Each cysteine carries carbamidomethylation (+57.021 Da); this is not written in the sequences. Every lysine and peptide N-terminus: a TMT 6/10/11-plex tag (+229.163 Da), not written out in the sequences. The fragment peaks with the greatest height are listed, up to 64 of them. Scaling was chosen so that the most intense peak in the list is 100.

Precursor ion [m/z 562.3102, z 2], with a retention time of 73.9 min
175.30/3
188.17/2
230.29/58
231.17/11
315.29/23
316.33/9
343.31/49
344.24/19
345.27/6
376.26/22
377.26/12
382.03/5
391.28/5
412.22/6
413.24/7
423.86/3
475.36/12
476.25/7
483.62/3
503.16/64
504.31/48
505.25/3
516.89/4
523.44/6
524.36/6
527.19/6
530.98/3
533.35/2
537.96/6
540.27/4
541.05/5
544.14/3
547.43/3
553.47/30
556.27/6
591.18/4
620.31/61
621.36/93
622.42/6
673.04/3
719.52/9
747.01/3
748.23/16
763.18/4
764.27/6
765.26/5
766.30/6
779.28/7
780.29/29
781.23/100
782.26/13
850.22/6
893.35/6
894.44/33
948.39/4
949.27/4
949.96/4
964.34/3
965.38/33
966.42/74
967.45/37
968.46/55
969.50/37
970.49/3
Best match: ICEFGIR [less likely, 35%]; ICADLFR [less likely, 30%]; ICEFLGR [less likely, 5%]
Neutral mass: 1122.606 Da
Fragment ions (first sequence): y5 (621.36); y6 (781.23); y6++ (391.28); b1 (343.31); b2 (503.16); b4 (779.28); y6-NH3 (764.27); a1 (315.29); a2 or y4-NH3 (475.36); precursor-H2O++ (553.47); y5 iso1 (622.42); y6 iso1 (782.26)

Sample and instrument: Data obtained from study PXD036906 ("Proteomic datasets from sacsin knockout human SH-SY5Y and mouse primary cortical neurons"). Sample origin: Mus musculus. enzyme=trypsin. Method used for fragmentation: CID. The fragment scans are low resolution (about ±0.5 m/z).